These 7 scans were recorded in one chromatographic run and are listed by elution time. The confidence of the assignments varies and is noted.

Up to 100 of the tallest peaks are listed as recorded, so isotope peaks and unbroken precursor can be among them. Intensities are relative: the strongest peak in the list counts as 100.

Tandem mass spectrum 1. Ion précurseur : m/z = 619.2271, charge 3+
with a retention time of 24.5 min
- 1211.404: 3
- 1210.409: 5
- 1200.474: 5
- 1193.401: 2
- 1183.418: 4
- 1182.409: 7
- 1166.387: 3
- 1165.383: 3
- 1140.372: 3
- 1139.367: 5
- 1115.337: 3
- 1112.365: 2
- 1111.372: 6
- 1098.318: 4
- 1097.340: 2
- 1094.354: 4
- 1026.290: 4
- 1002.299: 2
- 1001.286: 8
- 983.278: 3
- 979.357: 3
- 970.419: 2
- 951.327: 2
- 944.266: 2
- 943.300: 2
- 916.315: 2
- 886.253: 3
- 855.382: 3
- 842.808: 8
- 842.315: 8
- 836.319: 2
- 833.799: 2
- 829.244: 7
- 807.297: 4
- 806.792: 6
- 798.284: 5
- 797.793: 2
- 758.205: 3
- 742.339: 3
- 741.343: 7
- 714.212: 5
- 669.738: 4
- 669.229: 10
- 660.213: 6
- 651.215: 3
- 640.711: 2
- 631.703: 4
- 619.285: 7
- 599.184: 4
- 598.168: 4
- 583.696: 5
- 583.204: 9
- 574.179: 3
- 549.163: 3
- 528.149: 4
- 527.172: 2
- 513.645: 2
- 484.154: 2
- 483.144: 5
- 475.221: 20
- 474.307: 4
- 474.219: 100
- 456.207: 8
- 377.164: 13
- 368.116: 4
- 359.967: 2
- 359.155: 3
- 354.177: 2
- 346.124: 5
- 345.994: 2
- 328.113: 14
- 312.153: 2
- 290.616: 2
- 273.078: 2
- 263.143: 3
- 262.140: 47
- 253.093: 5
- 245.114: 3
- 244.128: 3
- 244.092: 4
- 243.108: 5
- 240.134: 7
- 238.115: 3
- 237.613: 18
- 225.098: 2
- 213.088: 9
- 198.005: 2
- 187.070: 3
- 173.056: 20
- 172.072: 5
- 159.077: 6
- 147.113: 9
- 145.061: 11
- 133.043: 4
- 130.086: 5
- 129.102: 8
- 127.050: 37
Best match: GDAC[Carbamidomethyl]DHDDDND[Dehydrated]GIPDDK
Conf.: 85%
Calculated mass: 1854.6599 Da
Matched intensity: 63%
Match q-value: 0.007
Species: Homo sapiens
Peak labels:
| m/z | ion |
|---|---|
| 129.10 | y(1)-H2O+ |
| 130.09 | y(1)-NH3+ |
| 133.04 | C(cam) immonium |
| 145.06 | a(2)+ |
| 147.11 | y(1)+ |
| 159.08 | internal DA-CO |
| 173.06 | b(2)+ |
| 187.07 | internal DA |
| 213.09 | internal PD |
| 225.10 | internal DH-CO |
| 237.61 | y(4)++ |
| 238.12 | y(4)++ M+1 |
| 244.09 | b(3)+ |
| 244.13 | y(2)-H2O+ |
| 245.11 | y(2)-NH3+ |
| 253.09 | internal DH |
| 262.14 | y(2)+ |
| 263.14 | y(2)+ M+1 |
| 328.11 | internal PDD |
| 359.16 | y(3)-H2O+ |
| 377.16 | y(3)+ |
| 456.21 | y(4)-H2O+ |
| 474.22 | y(4)+ |
| 475.22 | y(4)+ M+1 |
| 483.14 | internal DHDD |
| 528.15 | internal C[Carbamidomethyl]DHD |
| 549.16 | b(10)-H2O++ |
| 598.17 | b(11)-NH3++ |
| 741.34 | y(7)+ |
| 742.34 | y(7)+ M+1 |
| 797.79 | y(14)-H2O++ |
| 798.28 | y(14)-NH3++ |
| 806.79 | y(14)++ |
| 807.30 | y(14)++ M+1 |
| 833.80 | y(15)-NH3++ |
| 842.32 | y(15)++ |
| 855.38 | y(8)+ |
| 886.25 | b(8)+ |
| 970.42 | y(9)+ |
| 983.28 | b(9)-H2O+ |
| 1001.29 | b(9)+ |
| 1098.32 | b(10)-NH3+ |
| 1115.34 | b(10)+ |
| 1200.47 | y(11)+ |

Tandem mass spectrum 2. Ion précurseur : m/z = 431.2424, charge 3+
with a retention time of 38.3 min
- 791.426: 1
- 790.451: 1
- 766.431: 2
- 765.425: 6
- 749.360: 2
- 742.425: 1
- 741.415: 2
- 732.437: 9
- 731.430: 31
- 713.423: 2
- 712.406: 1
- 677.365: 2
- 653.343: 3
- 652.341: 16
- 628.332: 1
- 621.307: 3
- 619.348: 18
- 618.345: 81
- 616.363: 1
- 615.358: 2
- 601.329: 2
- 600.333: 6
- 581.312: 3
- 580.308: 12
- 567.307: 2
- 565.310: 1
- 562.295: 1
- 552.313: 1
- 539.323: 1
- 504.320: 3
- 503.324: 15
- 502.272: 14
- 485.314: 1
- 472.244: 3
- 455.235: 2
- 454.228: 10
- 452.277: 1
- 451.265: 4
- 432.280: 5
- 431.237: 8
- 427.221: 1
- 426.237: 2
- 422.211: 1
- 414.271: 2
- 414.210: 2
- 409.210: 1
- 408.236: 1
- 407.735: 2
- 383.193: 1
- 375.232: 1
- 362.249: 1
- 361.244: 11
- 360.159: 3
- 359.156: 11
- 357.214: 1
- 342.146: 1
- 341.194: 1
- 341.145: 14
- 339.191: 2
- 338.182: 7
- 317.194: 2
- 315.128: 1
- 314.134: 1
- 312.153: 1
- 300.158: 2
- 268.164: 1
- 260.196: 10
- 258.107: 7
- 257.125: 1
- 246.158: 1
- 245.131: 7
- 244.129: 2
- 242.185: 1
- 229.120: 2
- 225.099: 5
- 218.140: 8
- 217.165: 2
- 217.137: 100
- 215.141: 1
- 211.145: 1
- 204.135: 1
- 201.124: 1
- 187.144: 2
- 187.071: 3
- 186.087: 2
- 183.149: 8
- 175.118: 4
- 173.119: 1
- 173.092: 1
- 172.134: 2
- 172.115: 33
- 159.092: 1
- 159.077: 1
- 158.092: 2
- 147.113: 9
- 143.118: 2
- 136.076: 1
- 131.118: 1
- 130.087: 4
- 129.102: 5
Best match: SHLIEPLANAAR
Conf.: 90%
Calculated mass: 1290.7044 Da
Matched intensity: 12%
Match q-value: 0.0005
Species: Homo sapiens
Termini: one end was not made by the enzyme
Peak labels:
| m/z | ion |
|---|---|
| 158.09 | y(1)-NH3+ |
| 175.12 | y(1)+ |
| 225.10 | b(2)+ |
| 246.16 | y(2)+ |
| 317.19 | y(3)+ |
| 338.18 | b(3)+ |
| 339.19 | b(6)++ |
| 414.21 | y(4)-NH3+ |
| 451.27 | b(4)+ |
| 502.27 | y(5)+ |
| 552.31 | a(5)+ |
| 562.30 | b(5)-H2O+ |
| 580.31 | b(5)+ |
| 581.31 | b(5)+ M+1 |
| 615.36 | y(6)+ |
| 616.36 | y(6)+ M+1 |
| 677.37 | b(6)+ |
| 712.41 | y(7)+ |
| 790.45 | b(7)+ |

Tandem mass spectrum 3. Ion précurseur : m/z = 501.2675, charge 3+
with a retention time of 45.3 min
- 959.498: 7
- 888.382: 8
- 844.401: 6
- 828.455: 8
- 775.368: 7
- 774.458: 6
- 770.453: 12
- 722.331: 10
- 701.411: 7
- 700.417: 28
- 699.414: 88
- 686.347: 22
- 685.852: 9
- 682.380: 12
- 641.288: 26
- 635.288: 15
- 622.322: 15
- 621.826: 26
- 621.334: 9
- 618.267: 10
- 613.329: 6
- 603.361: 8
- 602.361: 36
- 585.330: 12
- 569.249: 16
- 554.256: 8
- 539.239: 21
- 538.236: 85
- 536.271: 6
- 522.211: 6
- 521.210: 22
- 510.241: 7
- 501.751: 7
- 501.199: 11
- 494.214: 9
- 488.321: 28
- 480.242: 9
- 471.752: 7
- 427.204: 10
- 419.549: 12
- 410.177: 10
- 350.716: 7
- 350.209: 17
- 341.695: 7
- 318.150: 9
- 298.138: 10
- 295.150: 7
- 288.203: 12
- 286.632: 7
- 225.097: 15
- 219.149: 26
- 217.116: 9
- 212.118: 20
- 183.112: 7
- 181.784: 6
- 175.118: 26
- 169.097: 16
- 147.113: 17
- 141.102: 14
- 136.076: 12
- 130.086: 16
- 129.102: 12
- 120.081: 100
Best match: [Carbamyl]-QTHQPPAPNSLIR
Conf.: 85%
Calculated mass: 1500.7797 Da
Matched intensity: 48%
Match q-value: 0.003
Species: Homo sapiens
Peak labels:
| m/z | ion |
|---|---|
| 141.10 | internal PA-CO |
| 169.10 | internal PA |
| 175.12 | y(1)+ |
| 288.20 | y(2)+ |
| 318.15 | b(5)++ |
| 341.70 | y(6)-NH3++ |
| 350.21 | y(6)++ |
| 410.18 | b(3)+ |
| 488.32 | y(4)+ |
| 510.24 | a(4)+ |
| 521.21 | b(4)-NH3+ |
| 522.21 | b(4)-NH3+ M+1 |
| 538.24 | b(4)+ |
| 539.24 | b(4)+ M+1 |
| 585.33 | y(5)-NH3+ |
| 602.36 | y(5)+ |
| 603.36 | y(5)+ M+1 |
| 618.27 | b(5)-NH3+ |
| 635.29 | b(5)+ |
| 682.38 | y(6)-NH3+ |
| 699.41 | y(6)+ |
| 700.42 | y(6)+ M+1 |
| 770.45 | y(7)+ |

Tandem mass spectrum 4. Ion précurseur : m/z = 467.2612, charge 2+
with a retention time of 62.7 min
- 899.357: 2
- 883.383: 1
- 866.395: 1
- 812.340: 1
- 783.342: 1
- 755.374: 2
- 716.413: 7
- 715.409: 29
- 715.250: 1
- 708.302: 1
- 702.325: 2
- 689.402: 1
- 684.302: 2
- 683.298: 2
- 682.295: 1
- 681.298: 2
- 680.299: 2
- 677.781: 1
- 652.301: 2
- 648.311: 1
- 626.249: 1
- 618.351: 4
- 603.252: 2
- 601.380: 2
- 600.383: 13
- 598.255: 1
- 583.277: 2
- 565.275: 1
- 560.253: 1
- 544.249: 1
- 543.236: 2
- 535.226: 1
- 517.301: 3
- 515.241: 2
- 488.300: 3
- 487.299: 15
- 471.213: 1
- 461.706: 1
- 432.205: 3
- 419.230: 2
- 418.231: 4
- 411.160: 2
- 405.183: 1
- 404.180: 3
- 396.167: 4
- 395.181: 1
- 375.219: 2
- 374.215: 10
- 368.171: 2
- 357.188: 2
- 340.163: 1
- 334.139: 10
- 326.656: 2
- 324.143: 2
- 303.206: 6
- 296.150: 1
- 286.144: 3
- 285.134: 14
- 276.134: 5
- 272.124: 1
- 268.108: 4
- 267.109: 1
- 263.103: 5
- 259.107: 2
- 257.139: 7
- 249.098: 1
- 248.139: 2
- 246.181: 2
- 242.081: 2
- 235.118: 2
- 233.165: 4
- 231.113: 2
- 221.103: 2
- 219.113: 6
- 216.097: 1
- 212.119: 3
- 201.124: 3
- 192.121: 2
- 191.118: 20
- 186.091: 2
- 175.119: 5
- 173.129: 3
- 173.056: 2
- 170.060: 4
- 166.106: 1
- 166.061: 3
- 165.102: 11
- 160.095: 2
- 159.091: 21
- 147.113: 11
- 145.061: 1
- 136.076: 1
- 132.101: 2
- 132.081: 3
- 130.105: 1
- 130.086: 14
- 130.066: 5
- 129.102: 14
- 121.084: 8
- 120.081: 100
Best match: AFDLIAQR
Conf.: 99%
Calculated mass: 932.5080 Da
Matched intensity: 48%
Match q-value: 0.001
Species: Homo sapiens
Termini: one end was not made by the enzyme
Peak labels:
| m/z | ion |
|---|---|
| 120.08 | F immonium |
| 121.08 | F immonium M+1 |
| 175.12 | y(1)+ |
| 191.12 | a(2)+ |
| 192.12 | a(2)+ M+1 |
| 219.11 | b(2)+ |
| 263.10 | internal FD |
| 334.14 | b(3)+ |
| 357.19 | y(3)-NH3+ |
| 374.22 | y(3)+ |
| 375.22 | y(3)+ M+1 |
| 487.30 | y(4)+ |
| 488.30 | y(4)+ M+1 |
| 600.38 | y(5)+ |
| 715.41 | y(6)+ |
| 716.41 | y(6)+ M+1 |

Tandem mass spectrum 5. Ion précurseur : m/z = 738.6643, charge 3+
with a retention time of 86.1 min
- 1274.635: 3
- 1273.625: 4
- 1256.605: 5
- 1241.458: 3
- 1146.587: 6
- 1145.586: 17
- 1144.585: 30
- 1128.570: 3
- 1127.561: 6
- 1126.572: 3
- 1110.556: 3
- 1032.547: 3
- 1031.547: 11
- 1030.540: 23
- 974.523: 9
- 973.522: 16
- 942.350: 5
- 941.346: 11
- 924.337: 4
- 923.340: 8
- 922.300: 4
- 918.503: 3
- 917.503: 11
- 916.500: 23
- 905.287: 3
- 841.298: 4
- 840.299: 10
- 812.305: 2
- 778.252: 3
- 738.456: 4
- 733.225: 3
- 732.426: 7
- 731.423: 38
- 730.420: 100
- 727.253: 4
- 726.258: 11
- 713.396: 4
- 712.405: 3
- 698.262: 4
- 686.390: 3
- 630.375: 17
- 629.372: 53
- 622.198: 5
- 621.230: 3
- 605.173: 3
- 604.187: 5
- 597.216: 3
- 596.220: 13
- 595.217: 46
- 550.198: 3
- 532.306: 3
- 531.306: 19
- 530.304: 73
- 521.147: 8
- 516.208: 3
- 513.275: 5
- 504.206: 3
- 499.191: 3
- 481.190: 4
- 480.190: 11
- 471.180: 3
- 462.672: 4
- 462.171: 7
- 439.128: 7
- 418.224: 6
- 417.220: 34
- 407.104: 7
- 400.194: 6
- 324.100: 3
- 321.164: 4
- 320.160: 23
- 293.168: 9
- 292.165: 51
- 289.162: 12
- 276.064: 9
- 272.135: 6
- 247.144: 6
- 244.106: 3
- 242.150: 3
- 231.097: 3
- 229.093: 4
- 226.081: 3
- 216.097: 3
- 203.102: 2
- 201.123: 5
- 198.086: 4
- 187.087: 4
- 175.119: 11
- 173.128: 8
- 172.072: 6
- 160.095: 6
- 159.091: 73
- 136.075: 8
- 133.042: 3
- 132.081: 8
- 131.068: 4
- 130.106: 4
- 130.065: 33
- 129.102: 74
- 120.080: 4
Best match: [Carbamidomethyl]-VYC[Carbamidomethyl]DMNTENGGWTVIQNR
Conf.: 75%
Peak labels:
| m/z | ion |
|---|---|
| 129.10 | a(1)+ |
| 130.11 | a(1)+ M+1 |
| 133.04 | C(cam) immonium |
| 136.08 | Y immonium |
| 159.09 | W immonium |
| 160.10 | W immonium M+1 |
| 172.07 | internal NG |
| 173.13 | internal TV-CO |
| 175.12 | y(1)+ |
| 198.09 | internal NT-H2O |
| 201.12 | internal TV |
| 203.10 | internal TE-CO |
| 216.10 | internal NT |
| 229.09 | internal NGG |
| 231.10 | internal TE |
| 242.15 | internal IQ |
| 244.11 | internal GW |
| 272.14 | y(2)-NH3+ |
| 276.06 | internal C[Carbamidomethyl]D |
| 289.16 | y(2)+ |
| 292.17 | a(2)+ |
| 293.17 | a(2)+ M+1 |
| 320.16 | b(2)+ |
| 321.16 | b(2)+ M+1 |
| 324.10 | internal YC[Carbamidomethyl] |
| 400.19 | y(3)-NH3+ |
| 407.10 | internal C[Carbamidomethyl]DM |
| 417.22 | y(3)+ |
| 418.22 | y(3)+ M+1 |
| 439.13 | internal YC[Carbamidomethyl]D |
| 480.19 | b(3)+ |
| 481.19 | b(3)+ M+1 |
| 513.28 | y(4)-NH3+ |
| 521.15 | internal C[Carbamidomethyl]DMN |
| 530.30 | y(4)+ |
| 531.31 | y(4)+ M+1 |
| 532.31 | y(4)+ M+2 |
| 595.22 | b(4)+ |
| 596.22 | b(4)+ M+1 |
| 629.37 | y(5)+ |
| 630.38 | y(5)+ M+1 |
| 698.26 | a(5)+ |
| 712.41 | y(6)-H2O+ |
| 713.40 | y(6)-NH3+ |
| 726.26 | b(5)+ |
| 730.42 | y(6)+ |
| 731.42 | y(6)+ M+1 |
| 732.43 | y(6)+ M+2 |
| 812.31 | a(6)+ |
| 840.30 | b(6)+ |
| 841.30 | b(6)+ M+1 |
| 916.50 | y(7)+ |
| 917.50 | y(7)+ M+1 |
| 918.50 | y(7)+ M+2 |
| 923.34 | b(7)-H2O+ |
| 924.34 | b(7)-H2O+ M+1 |
| 941.35 | b(7)+ |
| 942.35 | b(7)+ M+1 |
| 973.52 | y(8)+ |
| 974.52 | y(8)+ M+1 |
| 1030.54 | y(9)+ |
| 1031.55 | y(9)+ M+1 |
| 1032.55 | y(9)+ M+2 |
| 1126.57 | y(10)-H2O+ |
| 1127.56 | y(10)-NH3+ |
| 1128.57 | y(10)-NH3+ M+1 |
| 1144.59 | y(10)+ |
| 1145.59 | y(10)+ M+1 |
| 1146.59 | y(10)+ M+2 |
| 1241.46 | b(10)+ |
| 1256.61 | y(11)-NH3+ |
| 1273.63 | y(11)+ |
| 1274.64 | y(11)+ M+1 |

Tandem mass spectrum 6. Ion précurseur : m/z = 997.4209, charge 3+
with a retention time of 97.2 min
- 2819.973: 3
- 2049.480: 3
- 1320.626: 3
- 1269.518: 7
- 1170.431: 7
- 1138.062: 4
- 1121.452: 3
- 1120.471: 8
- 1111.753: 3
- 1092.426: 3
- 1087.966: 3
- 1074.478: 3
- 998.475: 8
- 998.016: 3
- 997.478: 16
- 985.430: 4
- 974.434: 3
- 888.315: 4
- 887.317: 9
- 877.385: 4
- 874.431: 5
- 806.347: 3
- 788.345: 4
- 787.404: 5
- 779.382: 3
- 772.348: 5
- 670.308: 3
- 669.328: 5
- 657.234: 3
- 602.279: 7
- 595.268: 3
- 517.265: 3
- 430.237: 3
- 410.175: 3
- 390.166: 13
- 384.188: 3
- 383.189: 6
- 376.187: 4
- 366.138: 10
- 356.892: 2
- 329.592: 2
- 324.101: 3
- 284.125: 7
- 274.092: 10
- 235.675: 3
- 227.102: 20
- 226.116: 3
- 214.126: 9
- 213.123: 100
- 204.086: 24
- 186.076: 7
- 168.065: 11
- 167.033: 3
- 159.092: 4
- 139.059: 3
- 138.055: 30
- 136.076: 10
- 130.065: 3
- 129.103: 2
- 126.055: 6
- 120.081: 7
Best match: YC[Carbamidomethyl]PQGTVADGAPSGTGDC[Carbamidomethyl]PDPGEVPEYPP
Conf.: 90%
Calculated mass: 2989.2382 Da
Matched intensity: 40%
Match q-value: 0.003
Species: Homo sapiens
Termini: one end was not made by the enzyme
Peak labels:
| m/z | ion |
|---|---|
| 136.08 | Y immonium |
| 213.12 | y(2)+ |
| 214.13 | y(2)+ M+1 |
| 226.12 | internal GAP |
| 284.13 | internal PGE |
| 324.10 | b(2)+ |
| 376.19 | y(3)+ |
| 383.19 | internal PGEV |
| 384.19 | internal PQGT |
| 390.17 | internal PEY |
| 595.27 | internal PDPGEV |
| 602.28 | y(5)+ |
| 788.35 | b(7)-H2O+ |
| 806.35 | b(7)+ |
| 877.39 | b(8)+ |
| 1120.47 | b(11)+ |

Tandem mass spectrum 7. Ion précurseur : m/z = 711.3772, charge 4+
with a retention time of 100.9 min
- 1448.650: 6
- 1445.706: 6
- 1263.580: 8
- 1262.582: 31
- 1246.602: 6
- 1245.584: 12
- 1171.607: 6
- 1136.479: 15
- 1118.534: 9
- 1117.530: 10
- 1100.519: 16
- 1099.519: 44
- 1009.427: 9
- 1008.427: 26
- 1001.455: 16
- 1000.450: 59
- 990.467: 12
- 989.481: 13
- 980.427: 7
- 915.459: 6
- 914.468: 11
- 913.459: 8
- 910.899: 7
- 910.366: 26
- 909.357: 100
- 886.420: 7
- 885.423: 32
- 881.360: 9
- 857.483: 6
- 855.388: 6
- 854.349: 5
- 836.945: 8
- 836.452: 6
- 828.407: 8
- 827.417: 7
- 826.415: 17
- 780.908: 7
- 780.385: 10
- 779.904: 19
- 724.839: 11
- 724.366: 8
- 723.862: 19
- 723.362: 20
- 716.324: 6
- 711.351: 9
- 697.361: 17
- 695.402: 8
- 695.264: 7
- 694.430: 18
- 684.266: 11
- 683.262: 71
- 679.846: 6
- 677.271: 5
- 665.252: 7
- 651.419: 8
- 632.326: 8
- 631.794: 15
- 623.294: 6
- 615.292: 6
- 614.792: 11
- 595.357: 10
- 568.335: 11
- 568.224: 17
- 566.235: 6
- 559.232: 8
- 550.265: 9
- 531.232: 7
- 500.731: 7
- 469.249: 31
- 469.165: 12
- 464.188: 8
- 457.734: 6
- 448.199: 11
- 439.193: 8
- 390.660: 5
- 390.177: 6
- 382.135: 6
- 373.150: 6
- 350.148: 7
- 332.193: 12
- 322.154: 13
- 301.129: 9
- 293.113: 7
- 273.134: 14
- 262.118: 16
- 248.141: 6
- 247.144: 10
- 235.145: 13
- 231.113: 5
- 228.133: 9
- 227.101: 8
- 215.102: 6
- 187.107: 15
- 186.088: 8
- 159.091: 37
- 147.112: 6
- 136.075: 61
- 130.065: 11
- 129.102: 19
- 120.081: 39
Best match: [Carbamyl]-GLKPGVVYEGQLISIQQYGHQEVTR
Conf.: 60%
Peak labels:
| m/z | ion |
|---|---|
| 136.08 | Y immonium |
| 550.27 | y(9)-H2O++ |
| 595.36 | b(6)+ |
| 614.79 | y(10)-NH3++ |
| 615.29 | y(10)-NH3++ M+1 |
| 623.29 | y(10)++ |
| 632.33 | y(5)+ |
| 679.85 | y(11)++ |
| 694.43 | b(7)+ |
| 723.36 | y(12)++ |
| 723.86 | y(12)++ M+1 |
| 724.37 | y(12)++ M+2 |
| 779.90 | y(13)++ |
| 826.42 | y(7)+ |
| 827.42 | y(7)+ M+1 |
| 836.45 | y(14)++ |
| 857.48 | b(8)+ |
| 989.48 | y(8)+ |
| 1099.52 | y(9)-H2O+ |
| 1100.52 | y(9)-H2O+ M+1 |
| 1117.53 | y(9)+ |
| 1118.53 | y(9)+ M+1 |
| 1171.61 | b(11)+ |
| 1245.58 | y(10)+ |
| 1445.71 | y(12)+ |

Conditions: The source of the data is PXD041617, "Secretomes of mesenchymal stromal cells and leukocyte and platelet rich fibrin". Sample source (organism): Homo sapiens. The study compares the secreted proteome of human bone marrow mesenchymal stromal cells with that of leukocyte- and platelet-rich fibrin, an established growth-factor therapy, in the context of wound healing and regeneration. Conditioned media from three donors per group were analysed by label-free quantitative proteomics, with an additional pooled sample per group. Proteins were subjected to digestion with trypsin. Fragmentation was carried out by HCD, with LTQ Orbitrap Elite as the instrument.